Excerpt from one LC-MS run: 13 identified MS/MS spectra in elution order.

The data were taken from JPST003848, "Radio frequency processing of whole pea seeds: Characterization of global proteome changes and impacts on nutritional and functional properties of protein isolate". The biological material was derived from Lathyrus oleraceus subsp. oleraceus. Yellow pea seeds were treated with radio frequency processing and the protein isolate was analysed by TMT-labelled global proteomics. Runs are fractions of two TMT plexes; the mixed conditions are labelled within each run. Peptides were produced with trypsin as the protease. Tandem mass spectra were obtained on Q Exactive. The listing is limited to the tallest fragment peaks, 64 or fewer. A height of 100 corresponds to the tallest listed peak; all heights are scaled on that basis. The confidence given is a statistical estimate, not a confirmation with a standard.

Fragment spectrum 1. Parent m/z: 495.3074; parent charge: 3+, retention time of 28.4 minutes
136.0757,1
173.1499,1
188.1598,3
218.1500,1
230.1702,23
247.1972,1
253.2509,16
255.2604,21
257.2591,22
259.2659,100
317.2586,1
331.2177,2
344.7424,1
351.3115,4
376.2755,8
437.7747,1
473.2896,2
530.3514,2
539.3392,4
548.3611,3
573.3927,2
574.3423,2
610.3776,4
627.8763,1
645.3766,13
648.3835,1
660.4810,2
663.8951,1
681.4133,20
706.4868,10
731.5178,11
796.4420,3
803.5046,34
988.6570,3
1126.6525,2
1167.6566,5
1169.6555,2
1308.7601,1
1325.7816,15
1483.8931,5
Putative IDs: {"[TMT6plex]-TK[TMT6plex]DAAYK[TMT6plex]": "99%"}
Elemental formula: C59[13C]12H117N12[15N]3O18; Monoisotopic mass: 1482.9015 Da; Precursor mass error: -0.7 ppm; Source protein: Uncharacterized protein (KIW84_040763, A0A9D5AKI1)
Peak assignments: 136.08 Imm-Y, 230.17 whole tag, 331.22 b1, 344.74 b2++, 376.28 y1, 437.77 b4++, 473.29 b5++, 539.34 y2, 610.38 y3, 660.48 a2, 681.41 y4, 796.44 y5, 803.50 b3

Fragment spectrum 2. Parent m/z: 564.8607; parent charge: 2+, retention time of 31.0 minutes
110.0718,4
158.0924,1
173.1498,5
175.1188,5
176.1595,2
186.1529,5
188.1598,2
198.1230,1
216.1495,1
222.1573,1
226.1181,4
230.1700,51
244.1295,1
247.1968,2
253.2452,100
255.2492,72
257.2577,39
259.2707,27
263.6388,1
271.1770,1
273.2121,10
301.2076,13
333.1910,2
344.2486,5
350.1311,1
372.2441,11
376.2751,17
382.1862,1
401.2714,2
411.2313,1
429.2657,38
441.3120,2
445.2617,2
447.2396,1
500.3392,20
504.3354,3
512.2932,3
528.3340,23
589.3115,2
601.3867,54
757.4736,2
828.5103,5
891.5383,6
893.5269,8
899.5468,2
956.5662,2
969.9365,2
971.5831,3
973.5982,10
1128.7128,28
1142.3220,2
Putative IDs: {"[TMT6plex]-AAGVPQK[TMT6plex]": "99%"}
Elemental formula: C45[13C]8H91N11[15N]2O13; Monoisotopic mass: 1127.7068 Da; Precursor mass error: +0.0 ppm
Peak assignments: 230.17 whole tag, 273.21 a1, 301.21 b1, 344.25 a2, 372.24 b2, 376.28 y1, 401.27 a3, 429.27 b3, 500.34 a4, 504.34 y2, 528.33 b4, 601.39 y3, 757.47 y5, 828.51 y6, 1128.71 precursor

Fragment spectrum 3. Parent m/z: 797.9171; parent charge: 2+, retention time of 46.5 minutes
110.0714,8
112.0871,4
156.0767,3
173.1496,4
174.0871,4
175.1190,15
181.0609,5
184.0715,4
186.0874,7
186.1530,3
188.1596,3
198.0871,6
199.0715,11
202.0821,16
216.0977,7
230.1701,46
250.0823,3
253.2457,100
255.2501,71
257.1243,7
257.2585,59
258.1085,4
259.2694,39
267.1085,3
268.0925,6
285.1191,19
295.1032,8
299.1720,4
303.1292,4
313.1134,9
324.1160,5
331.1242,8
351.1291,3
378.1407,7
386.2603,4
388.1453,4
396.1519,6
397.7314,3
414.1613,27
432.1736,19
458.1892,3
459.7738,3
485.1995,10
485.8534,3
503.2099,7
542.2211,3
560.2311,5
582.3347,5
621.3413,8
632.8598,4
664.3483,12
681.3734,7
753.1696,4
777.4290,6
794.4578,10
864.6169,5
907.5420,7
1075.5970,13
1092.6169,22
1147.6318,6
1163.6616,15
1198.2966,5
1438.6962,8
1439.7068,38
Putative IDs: {"[+42.0106]-SSNTAGQIIK[+229.1629]C[+45.9877]R": "90%"}
Source protein: Alcohol dehydrogenase 1 (KIW84_052486, A0A9D5AHH6)
Peak assignments: 112.09 Imm-R-NH3, 175.12 y1, 199.07 b2-H2O, 230.17 whole tag, 257.12 int(AGQ), 299.17 int(GQI), 303.13 a3, 313.11 b3-H2O, 324.12 y2, 331.12 b3, 414.16 b4-H2O, 432.17 b4, 485.20 b5-H2O, 503.21 b5, 542.22 b6-H2O, 560.23 b6, 582.33 y8++, 632.86 y9++, 664.35 y3-NH3, 681.37 y3, 777.43 y4-NH3, 794.46 y4, 907.54 y5, 1075.60 y7-NH3, 1092.62 y7, 1163.66 y8

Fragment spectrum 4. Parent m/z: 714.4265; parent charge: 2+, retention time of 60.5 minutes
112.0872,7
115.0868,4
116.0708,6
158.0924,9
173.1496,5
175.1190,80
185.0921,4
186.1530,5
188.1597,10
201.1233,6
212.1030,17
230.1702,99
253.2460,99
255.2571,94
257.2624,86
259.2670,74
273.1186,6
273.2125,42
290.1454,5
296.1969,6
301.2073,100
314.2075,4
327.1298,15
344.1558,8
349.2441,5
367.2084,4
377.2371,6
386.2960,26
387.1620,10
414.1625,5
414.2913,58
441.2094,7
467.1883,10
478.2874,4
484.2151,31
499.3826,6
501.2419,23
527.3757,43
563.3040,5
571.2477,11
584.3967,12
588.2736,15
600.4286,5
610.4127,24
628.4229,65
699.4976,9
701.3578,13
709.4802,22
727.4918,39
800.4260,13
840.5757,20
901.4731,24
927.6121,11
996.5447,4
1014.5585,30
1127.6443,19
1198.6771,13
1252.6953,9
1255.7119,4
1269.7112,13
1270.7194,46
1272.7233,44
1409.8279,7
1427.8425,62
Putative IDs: {"[TMT6plex]-AILTVLSPNDR": "99%"}
Elemental formula: C60[13C]4H111N16[15N]O19; Monoisotopic mass: 1426.8347 Da; Precursor mass error: +2.6 ppm
Peak assignments: 112.09 Imm-R-NH3, 158.09 y1-NH3, 175.12 y1, 185.09 int(SP), 201.12 int(TV), 212.10 int(PN), 230.17 whole tag, 273.12 y2-NH3, 273.21 a1, 290.15 y2, 296.20 int(LTV-H2O), 301.21 b1, 314.21 int(LTV), 327.13 int(PND), 386.30 a2, 387.16 y3-NH3, 414.16 int(SPND), 414.29 b2, 484.22 y4-NH3, 499.38 a3, 501.24 y4, 527.38 b3, 571.25 y5-NH3, 588.27 y5, 600.43 a4, 610.41 b4-H2O, 628.42 b4, 699.50 a5, 701.36 y6, 709.48 b5-H2O, 727.49 b5, 800.43 y7, 840.58 b6, 901.47 y8, 927.61 b7, 996.54 y9-H2O, 1014.56 y9, 1127.64 y10, 1427.84 precursor

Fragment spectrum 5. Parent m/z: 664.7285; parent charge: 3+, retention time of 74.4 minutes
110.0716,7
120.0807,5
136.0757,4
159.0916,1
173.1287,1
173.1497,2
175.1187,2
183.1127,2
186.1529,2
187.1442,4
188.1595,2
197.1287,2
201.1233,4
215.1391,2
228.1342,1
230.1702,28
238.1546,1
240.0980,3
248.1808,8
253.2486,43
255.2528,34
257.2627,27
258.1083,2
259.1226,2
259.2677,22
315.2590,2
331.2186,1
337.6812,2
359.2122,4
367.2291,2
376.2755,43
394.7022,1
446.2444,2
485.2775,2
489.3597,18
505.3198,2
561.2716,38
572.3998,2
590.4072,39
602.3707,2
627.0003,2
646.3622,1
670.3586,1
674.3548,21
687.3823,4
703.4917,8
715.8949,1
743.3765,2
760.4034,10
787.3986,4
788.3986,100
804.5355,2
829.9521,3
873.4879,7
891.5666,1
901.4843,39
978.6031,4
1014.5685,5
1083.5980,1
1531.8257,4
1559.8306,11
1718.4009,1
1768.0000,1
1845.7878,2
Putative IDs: {"[TMT6plex]-ESDLNIISSTITLK[TMT6plex]": "99%"}
Elemental formula: C82[13C]8H156N18[15N]2O29; Monoisotopic mass: 1991.1556 Da; Precursor mass error: +4.0 ppm; Source protein: Enoyl reductase (ER) domain-containing protein (KIW84_046206, A0A9D4XLA9)
Peak assignments: 173.13 int(IS-CO), 183.11 int(IS-H2O), 187.14 int(TI-CO), 197.13 int(TI-H2O), 201.12 int(IS), 215.14 int(TI), 228.13 int(LN), 230.17 whole tag, 331.22 a1, 359.21 b1, 376.28 y1, 446.24 b2, 489.36 y2, 561.27 b3, 572.40 y3-H2O, 590.41 y3, 646.36 a4, 674.35 b4, 703.49 y4, 760.40 a5, 788.40 b5, 804.54 y5, 873.49 a6, 891.57 y6, 901.48 b6, 978.60 y7, 1014.57 b7, 1083.60 b8-H2O

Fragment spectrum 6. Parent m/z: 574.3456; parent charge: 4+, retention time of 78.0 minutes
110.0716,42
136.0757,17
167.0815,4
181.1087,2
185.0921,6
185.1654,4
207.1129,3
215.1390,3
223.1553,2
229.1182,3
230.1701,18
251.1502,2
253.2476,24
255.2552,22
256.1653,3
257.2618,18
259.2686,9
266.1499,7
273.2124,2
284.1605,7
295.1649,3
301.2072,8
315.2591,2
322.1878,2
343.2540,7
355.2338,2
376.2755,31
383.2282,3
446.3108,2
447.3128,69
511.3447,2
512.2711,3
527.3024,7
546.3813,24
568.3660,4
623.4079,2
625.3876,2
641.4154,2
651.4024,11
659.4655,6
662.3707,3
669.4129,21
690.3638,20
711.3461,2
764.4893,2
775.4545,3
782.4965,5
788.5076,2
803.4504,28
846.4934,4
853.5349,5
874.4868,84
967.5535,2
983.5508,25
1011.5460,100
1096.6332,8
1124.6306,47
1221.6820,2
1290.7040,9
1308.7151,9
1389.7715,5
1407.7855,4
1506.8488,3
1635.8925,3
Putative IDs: {"[TMT6plex]-APEYLAHIPSVVELVAK[TMT6plex]": "99%"}
Elemental formula: C102[13C]8H178N22[15N]2O28; Monoisotopic mass: 2293.3451 Da; Precursor mass error: +3.5 ppm; Source protein: Protein DJ-1 D (KIW84_054138, A0A9D4WV12)
Peak assignments: 110.07 Imm-H, 136.08 Imm-Y, 167.08 int(PS-H2O), 185.09 int(PS), 223.16 int(HI-CO), 229.12 int(VE), 230.17 whole tag, 251.15 int(HI), 266.15 int(PSV-H2O), 273.21 a1, 284.16 int(PSV), 301.21 b1, 322.19 int(LAH), 376.28 y1, 383.23 int(PSVV), 447.31 y2, 512.27 int(PSVVE), 527.30 b3, 546.38 y3, 659.47 y4, 662.37 a4, 690.36 b4, 711.35 int(PEYLAH), 775.45 a5, 788.51 y5, 803.45 b5, 846.49 a6, 874.49 b6, 983.55 a7, 1011.55 b7, 1096.63 a8, 1124.63 b8, 1221.68 b9, 1290.70 b10-H2O, 1308.72 b10, 1389.77 b11-H2O, 1407.79 b11, 1506.85 b12, 1635.89 b13

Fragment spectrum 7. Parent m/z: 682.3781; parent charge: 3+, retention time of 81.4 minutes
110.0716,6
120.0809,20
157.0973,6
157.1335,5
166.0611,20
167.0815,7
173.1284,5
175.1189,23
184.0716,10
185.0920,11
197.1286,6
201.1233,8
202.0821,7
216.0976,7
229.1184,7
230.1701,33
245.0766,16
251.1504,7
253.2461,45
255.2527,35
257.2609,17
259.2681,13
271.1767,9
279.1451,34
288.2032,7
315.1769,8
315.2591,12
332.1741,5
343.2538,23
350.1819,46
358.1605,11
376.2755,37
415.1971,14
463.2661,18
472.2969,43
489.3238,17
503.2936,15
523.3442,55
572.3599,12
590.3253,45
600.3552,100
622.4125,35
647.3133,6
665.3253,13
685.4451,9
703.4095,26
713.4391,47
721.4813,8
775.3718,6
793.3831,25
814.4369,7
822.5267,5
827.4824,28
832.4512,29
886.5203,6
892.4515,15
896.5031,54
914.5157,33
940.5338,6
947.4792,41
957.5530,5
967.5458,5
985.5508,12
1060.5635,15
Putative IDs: {"[TMT6plex]-IEQLNSAIDEISSQLR": "99%"}
Elemental formula: C84[13C]4H150N23[15N]O31; Monoisotopic mass: 2044.1003 Da; Precursor mass error: +5.9 ppm
Peak assignments: 173.13 int(IS-CO), 175.12 y1, 184.07 int(NS-H2O), 201.12 int(IS), 202.08 int(NS), 216.10 int(SQ), 229.12 int(ID), 230.17 whole tag, 245.08 int(DE), 271.18 y2-NH3, 288.20 y2, 315.26 a1, 343.25 b1, 358.16 int(IDE), 472.30 b2, 503.29 y4, 572.36 a3, 590.33 y5, 600.36 b3, 685.45 a4, 703.41 y6, 713.44 b4, 814.44 y7-H2O, 827.48 b5, 832.45 y7, 886.52 a6, 896.50 b6-H2O, 914.52 b6, 947.48 y8, 957.55 a7, 967.55 b7-H2O, 985.55 b7, 1060.56 y9

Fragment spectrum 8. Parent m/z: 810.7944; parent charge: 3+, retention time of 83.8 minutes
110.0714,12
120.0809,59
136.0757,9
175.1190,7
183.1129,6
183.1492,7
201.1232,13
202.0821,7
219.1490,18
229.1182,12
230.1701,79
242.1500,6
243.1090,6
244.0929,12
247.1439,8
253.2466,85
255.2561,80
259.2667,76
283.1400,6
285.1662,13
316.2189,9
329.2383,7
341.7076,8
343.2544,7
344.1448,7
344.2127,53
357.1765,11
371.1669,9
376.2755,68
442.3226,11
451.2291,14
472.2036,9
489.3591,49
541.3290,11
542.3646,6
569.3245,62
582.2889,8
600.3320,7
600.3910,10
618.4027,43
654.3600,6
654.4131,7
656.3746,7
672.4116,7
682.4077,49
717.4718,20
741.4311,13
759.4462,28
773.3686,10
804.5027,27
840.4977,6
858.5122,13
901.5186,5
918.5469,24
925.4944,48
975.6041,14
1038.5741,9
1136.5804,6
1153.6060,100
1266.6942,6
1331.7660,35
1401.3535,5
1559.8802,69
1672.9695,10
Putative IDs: {"[TMT6plex]-NPQLQDLDIFVNSVEIK[TMT6plex]": "99%"}
Elemental formula: C104[13C]8H182N24[15N]2O33; Monoisotopic mass: 2429.3572 Da; Precursor mass error: +1.7 ppm
Peak assignments: 120.08 Imm-F, 201.12 int(DL-CO), 202.08 int(NS), 219.15 int(FV-CO), 229.12 int(DL), 230.17 whole tag, 242.15 int(QL), 244.09 int(QD), 247.14 int(FV), 316.22 a1, 344.14 int(DLD), 344.21 b1, 357.18 int(LQD), 376.28 y1, 472.20 int(QDLD), 489.36 y2, 541.33 a3, 569.32 b3, 582.29 int(PQLQD), 600.39 y3-H2O, 618.40 y3, 654.41 a4, 682.41 b4, 717.47 y4, 804.50 y5, 901.52 y6-NH3, 918.55 y6, 925.49 b6, 1038.57 b7, 1136.58 b8-NH3, 1153.61 b8, 1266.69 b9

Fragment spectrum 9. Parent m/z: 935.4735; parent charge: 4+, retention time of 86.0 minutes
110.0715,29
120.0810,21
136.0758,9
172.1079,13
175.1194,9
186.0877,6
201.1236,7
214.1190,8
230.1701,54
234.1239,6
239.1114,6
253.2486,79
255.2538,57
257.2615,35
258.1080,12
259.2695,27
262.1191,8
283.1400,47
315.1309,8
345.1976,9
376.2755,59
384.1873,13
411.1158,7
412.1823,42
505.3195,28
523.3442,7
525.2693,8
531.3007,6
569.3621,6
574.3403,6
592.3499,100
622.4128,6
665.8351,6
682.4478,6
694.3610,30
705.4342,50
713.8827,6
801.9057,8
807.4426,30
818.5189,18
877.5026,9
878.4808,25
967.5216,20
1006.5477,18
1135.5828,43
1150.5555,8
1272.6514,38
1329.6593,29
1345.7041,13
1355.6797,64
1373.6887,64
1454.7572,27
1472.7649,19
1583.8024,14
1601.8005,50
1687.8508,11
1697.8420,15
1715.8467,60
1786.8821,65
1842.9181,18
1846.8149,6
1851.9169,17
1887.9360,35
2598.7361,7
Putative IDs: {"[+229.1629]-DVSYIAQEHTVENATPGQEIVNFC[+45.9877]LLSEK[+229.1629]": "90%"}
Source protein: Sucrose-phosphatase (KIW84_062492, A0A9D4W606)
Peak assignments: 110.07 Imm-H, 120.08 Imm-F, 136.08 Imm-Y, 186.09 int(NA), 201.12 int(TV), 214.12 int(VN), 230.17 whole tag, 234.12 int(NF-CO), 258.11 int(QE), 262.12 int(NF), 283.14 int(PGQ), 315.13 int(ENA), 345.20 b1, 376.28 y1, 384.19 int(NATP), 411.12 int(NFC[+45.9877]), 412.18 int(PGQE), 505.32 y2, 525.27 int(PGQEI), 531.30 b3, 574.34 y3-H2O, 592.35 y3, 694.36 b4, 705.43 y4, 807.44 b5, 818.52 y5, 878.48 b6, 967.52 y6, 1006.55 b7, 1135.58 b8, 1272.65 b9, 1345.70 a10, 1355.68 b10-H2O, 1373.69 b10, 1454.76 b11-H2O, 1472.76 b11, 1583.80 b12-H2O, 1601.80 b12, 1687.85 a13, 1697.84 y28++, 1715.85 b13, 1786.88 b14, 1887.94 b15

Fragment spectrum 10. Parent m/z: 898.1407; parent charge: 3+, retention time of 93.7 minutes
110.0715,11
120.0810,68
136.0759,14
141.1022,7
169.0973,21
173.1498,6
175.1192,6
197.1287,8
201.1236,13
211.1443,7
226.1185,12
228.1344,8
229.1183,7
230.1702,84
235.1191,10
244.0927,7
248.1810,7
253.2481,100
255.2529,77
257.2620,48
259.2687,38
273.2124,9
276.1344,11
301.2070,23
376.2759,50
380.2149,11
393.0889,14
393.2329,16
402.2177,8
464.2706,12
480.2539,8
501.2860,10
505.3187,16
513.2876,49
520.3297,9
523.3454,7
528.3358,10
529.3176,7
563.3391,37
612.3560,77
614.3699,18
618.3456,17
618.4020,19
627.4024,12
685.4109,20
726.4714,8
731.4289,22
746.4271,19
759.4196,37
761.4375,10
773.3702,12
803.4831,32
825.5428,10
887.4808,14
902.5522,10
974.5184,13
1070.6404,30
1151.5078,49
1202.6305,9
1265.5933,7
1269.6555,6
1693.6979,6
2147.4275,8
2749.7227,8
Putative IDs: {"[+229.1629]-APDVFQC[+45.9877]DLLNMPAVGQLEK[+229.1629]": "90%"}
Source protein: Eukaryotic translation initiation factor 3 subunit M (KIW84_011694, A0A9D5BFP1)
Peak assignments: 120.08 Imm-F, 228.13 int(AVG), 230.17 whole tag, 273.21 a1, 301.21 b1, 376.28 y1, 393.09 int(QC[+45.9877]D), 505.32 y2, 513.29 b3, 612.36 b4, 618.40 y3, 731.43 a5, 759.42 b5, 803.48 y5, 887.48 b6, 902.55 y6, 1070.64 y8, 1151.51 b8

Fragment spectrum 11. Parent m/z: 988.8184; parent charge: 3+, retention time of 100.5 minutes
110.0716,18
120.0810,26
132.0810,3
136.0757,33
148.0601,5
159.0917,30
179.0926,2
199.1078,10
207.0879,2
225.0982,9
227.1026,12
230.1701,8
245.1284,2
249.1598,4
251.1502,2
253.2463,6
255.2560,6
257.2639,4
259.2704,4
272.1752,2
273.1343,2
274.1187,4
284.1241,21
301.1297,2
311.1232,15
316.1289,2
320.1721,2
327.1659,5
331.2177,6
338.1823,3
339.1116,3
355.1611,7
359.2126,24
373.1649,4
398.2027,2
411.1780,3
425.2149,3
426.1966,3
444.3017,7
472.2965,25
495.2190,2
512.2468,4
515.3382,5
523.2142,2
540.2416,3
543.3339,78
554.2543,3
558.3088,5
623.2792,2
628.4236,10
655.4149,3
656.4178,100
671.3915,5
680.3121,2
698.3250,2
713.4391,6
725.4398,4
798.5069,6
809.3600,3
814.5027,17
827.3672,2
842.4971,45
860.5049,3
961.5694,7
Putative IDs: {"[TMT6plex]-EIALWFPEGAANWESSLHSWIYE": "90%"}
Elemental formula: C138[13C]4H195N30[15N]O39; Monoisotopic mass: 2963.4333 Da; Precursor mass error: +0.0 ppm; Source protein: Nucleoside diphosphate kinase 1 (NDPK1, P47922)
Peak assignments: 110.07 Imm-H, 120.08 Imm-F, 136.08 Imm-Y, 148.06 y1, 159.09 Imm-W, 199.11 int(PE-CO), 207.09 int(HS-H2O), 225.10 int(HS), 227.10 int(PE), 230.17 whole tag, 245.13 int(FP), 251.15 int(LH), 273.13 int(NW-CO), 274.12 int(SW), 284.12 int(PEG), 301.13 int(NW), 311.12 y2, 316.13 int(WE), 320.17 int(SLH-H2O), 331.22 a1, 338.18 int(SLH), 355.16 int(PEGA), 359.21 b1, 411.18 int(HSW), 425.21 int(SSLH), 426.20 int(PEGAA), 444.30 a2, 472.30 b2, 515.34 a3, 540.24 int(PEGAAN), 543.33 b3, 628.42 a4, 656.42 b4, 814.50 a5, 842.50 b5

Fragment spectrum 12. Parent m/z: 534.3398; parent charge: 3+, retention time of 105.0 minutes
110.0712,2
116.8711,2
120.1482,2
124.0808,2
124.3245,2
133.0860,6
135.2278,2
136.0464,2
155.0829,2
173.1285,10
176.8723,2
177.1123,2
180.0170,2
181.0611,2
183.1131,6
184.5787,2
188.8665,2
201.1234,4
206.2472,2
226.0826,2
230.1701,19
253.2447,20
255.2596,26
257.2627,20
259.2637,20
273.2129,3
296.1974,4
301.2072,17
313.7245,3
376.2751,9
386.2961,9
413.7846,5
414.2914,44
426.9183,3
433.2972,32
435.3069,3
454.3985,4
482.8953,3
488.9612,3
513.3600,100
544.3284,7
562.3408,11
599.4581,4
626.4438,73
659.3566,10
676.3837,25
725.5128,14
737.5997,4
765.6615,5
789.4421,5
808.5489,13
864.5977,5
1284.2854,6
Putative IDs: {"[TMT6plex]-AIVIVTVNEGK[TMT6plex]": "99%"}
Elemental formula: C67[13C]8H131N15[15N]2O20; Monoisotopic mass: 1599.9965 Da; Precursor mass error: +0.6 ppm
Peak assignments: 173.13 int(VT-CO), 183.11 int(VT-H2O), 201.12 int(VT), 230.17 whole tag, 273.21 a1, 301.21 b1, 376.28 y1, 386.30 a2, 414.29 b2, 433.30 y2, 513.36 b3, 544.33 y3-H2O, 562.34 y3, 626.44 b4, 659.36 y4-NH3, 676.38 y4, 725.51 b5, 808.55 b6-H2O

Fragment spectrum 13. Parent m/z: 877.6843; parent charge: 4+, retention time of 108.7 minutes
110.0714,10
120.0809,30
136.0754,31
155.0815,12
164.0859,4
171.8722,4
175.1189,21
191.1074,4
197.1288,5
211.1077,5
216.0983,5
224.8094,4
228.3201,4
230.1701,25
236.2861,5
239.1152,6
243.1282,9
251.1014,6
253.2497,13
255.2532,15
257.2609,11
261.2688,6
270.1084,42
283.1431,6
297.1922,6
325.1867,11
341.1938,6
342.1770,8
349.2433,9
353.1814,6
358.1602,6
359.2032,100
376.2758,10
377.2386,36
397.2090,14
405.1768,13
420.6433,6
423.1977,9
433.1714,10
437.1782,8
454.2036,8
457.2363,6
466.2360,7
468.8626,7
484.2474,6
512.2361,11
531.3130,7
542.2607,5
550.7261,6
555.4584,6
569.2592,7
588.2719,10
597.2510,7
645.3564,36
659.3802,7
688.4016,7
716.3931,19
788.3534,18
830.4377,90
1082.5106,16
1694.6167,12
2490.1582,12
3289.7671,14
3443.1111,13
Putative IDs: {"[TMT6plex]-FPGNANPGDYFFGPGLEDLIQQLAENDPSR": "90%"}
Elemental formula: C155[13C]4H232N39[15N]O50; Monoisotopic mass: 3506.6946 Da; Precursor mass error: +3.9 ppm; Source protein: RING-type E3 ubiquitin transferase (KIW84_013389, A0A9D5GY20)
Peak assignments: 120.08 Imm-F, 136.08 Imm-Y, 155.08 int(PG), 175.12 y1, 230.17 whole tag, 270.11 int(PGD), 325.19 int(GPGL), 341.19 y3-H2O, 342.18 y3-NH3, 349.24 a1, 358.16 int(LED), 359.20 y3, 377.24 b1, 397.21 int(PGLE), 433.17 int(PGDY), 454.20 int(PGNAN), 512.24 int(PGLED), 531.31 b3, 588.27 y5, 645.36 b4, 688.40 a5, 716.39 b5, 788.35 y7, 830.44 b6, 1082.51 b9-NH3